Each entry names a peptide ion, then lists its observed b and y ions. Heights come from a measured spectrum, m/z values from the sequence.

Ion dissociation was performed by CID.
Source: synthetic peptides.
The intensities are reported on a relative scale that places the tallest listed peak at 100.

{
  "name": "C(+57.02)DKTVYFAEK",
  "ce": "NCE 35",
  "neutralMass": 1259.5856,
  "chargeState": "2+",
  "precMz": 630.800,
  "msms": {"276.065": [23, "b(2)"], "329.166": [1, "y(5)^2"], "347.193": [14, "y(3)"], "404.160": [16, "b(3)"], "457.707": [3, "b(7)^2"], "493.226": [40, "b(8)^2"], "494.261": [28, "y(4)"], "505.208": [12, "b(4)"], "550.785": [9, "y(9)^2"], "557.747": [3, "b(9)^2"], "604.276": [21, "b(5)"], "657.324": [48, "y(5)"], "756.393": [47, "y(6)"], "767.339": [14, "b(6)"], "857.440": [100, "y(7)"], "914.408": [17, "b(7)"], "985.445": [56, "b(8)"], "1100.562": [2, "y(9)"], "1114.487": [33, "b(9)"]}
}

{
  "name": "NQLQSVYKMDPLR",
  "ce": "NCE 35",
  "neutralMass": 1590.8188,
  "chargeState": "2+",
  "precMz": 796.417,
  "msms": {"243.109": [12, "b(2)"], "356.193": [8, "b(3)"], "385.256": [81, "y(3)"], "484.251": [4, "b(4)"], "500.283": [10, "y(4)"], "511.279": [2, "y(8)^2"], "546.779": [2, "b(9)^2"], "554.795": [5, "y(9)^2"], "571.283": [4, "b(5)"], "604.292": [1, "b(10)^2"], "618.824": [7, "y(10)^2"], "631.323": [15, "y(5)"], "652.819": [3, "b(11)^2"], "670.352": [2, "b(6)"], "675.366": [25, "y(11)^2"], "709.361": [3, "b(12)^2"], "739.395": [9, "y(12)^2"], "759.418": [22, "y(6)"], "833.415": [9, "b(7)"], "922.482": [33, "y(7)"], "961.510": [4, "b(8)"], "1021.550": [9, "y(8)"], "1092.551": [8, "b(9)"], "1108.582": [30, "y(9)"], "1207.578": [100, "b(10)"], "1236.641": [21, "y(10)"], "1349.725": [16, "y(11)"], "1417.714": [7, "b(12)"]}
}

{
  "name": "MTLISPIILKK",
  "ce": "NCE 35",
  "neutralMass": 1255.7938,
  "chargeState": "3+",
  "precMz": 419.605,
  "msms": {"233.095": [12, "b(2)"], "251.192": [2, "y(4)^2"], "356.260": [4, "y(6)^2"], "388.292": [3, "y(3)"], "399.776": [15, "y(7)^2"], "456.318": [21, "y(8)^2"], "501.376": [6, "y(4)"], "512.860": [100, "y(9)^2"], "563.384": [50, "y(10)^2"], "711.513": [2, "y(6)"], "798.545": [5, "y(7)"], "911.629": [1, "y(8)"]}
}

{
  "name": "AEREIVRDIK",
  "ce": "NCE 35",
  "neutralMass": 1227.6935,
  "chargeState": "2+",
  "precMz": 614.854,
  "msms": {"260.197": [7, "y(2)"], "357.188": [7, "b(3)"], "375.224": [3, "y(3)"], "427.746": [10, "b(7)^2"], "436.764": [17, "y(7)^2"], "485.259": [100, "b(8)^2"], "486.231": [52, "b(4)"], "514.814": [38, "y(8)^2"], "541.801": [17, "b(9)^2"], "579.336": [7, "y(9)^2"], "599.315": [3, "b(5)"], "698.383": [3, "b(6)"], "743.477": [3, "y(6)"], "854.484": [7, "b(7)"], "872.520": [7, "y(7)"]}
}

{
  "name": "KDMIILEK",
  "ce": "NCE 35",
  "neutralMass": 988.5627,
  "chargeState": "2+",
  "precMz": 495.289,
  "msms": {"147.113": [4, "y(1)"], "244.129": [5, "b(2)"], "276.155": [8, "y(2)"], "357.715": [4, "b(6)^2"], "373.728": [1, "y(6)^2"], "375.170": [3, "b(3)"], "389.239": [14, "y(3)"], "431.241": [2, "y(7)^2"], "488.254": [8, "b(4)"], "502.324": [7, "y(4)"], "601.338": [9, "b(5)"], "615.408": [11, "y(5)"], "714.422": [10, "b(6)"], "746.448": [33, "y(6)"], "843.464": [18, "b(7)"], "861.475": [100, "y(7)"]}
}

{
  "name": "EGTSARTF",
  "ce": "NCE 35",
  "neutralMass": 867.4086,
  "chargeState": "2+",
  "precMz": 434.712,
  "msms": {"166.086": [34, "y(1)"], "187.071": [2, "b(2)"], "267.134": [28, "y(2)"], "288.119": [5, "b(3)"], "291.156": [1, "y(5)^2"], "341.680": [18, "y(6)^2"], "352.172": [12, "b(7)^2"], "370.190": [3, "y(7)^2"], "375.151": [3, "b(4)"], "423.235": [100, "y(3)"], "446.188": [2, "b(5)"], "494.272": [49, "y(4)"], "581.304": [24, "y(5)"], "602.289": [3, "b(6)"], "682.352": [5, "y(6)"], "703.337": [8, "b(7)"]}
}

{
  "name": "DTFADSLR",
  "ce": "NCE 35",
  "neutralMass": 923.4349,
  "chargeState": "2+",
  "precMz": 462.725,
  "msms": {"175.119": [3, "y(1)"], "217.082": [31, "b(2)"], "288.203": [4, "y(2)"], "354.687": [42, "y(6)^2"], "364.150": [14, "b(3)"], "375.235": [12, "y(3)"], "405.211": [4, "y(7)^2"], "435.187": [24, "b(4)"], "490.262": [47, "y(4)"], "550.214": [6, "b(5)"], "561.299": [73, "y(5)"], "637.246": [2, "b(6)"], "708.367": [100, "y(6)"], "750.330": [2, "b(7)"]}
}

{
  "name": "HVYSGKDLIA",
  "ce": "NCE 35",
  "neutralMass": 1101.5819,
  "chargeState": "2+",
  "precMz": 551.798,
  "msms": {"203.139": [5, "y(2)"], "237.135": [44, "b(2)"], "316.223": [2, "y(3)"], "394.190": [6, "b(7)^2"], "400.198": [7, "b(3)"], "450.732": [38, "b(8)^2"], "487.230": [7, "b(4)"], "507.274": [100, "b(9)^2"], "544.251": [2, "b(5)"], "616.366": [2, "y(6)"], "672.346": [7, "b(6)"], "703.398": [8, "y(7)"], "787.373": [4, "b(7)"], "866.462": [62, "y(8)"], "900.457": [13, "b(8)"], "965.530": [10, "y(9)"]}
}

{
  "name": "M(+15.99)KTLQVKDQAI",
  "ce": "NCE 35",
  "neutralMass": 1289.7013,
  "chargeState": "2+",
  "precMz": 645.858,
  "msms": {"203.139": [1, "y(2)"], "276.138": [17, "b(2)"], "287.663": [1, "y(5)^2"], "309.668": [1, "b(5)^2"], "331.198": [4, "y(3)"], "359.202": [4, "b(6)^2"], "377.185": [5, "b(3)"], "401.227": [2, "y(7)^2"], "446.225": [5, "y(4)"], "457.769": [6, "y(8)^2"], "480.763": [7, "b(8)^2"], "490.269": [11, "b(4)"], "508.293": [5, "y(9)^2"], "544.792": [29, "b(9)^2"], "572.340": [36, "y(10)^2"], "574.320": [41, "y(5)"], "580.311": [100, "b(10)^2"], "618.328": [42, "b(5)"], "673.388": [27, "y(6)"], "717.396": [42, "b(6)"], "801.446": [13, "y(7)"], "845.491": [12, "b(7)"], "914.531": [20, "y(8)"], "960.518": [18, "b(8)"], "1015.578": [30, "y(9)"], "1088.577": [4, "b(9)"], "1143.673": [1, "y(10)"], "1159.614": [2, "b(10)"]}
}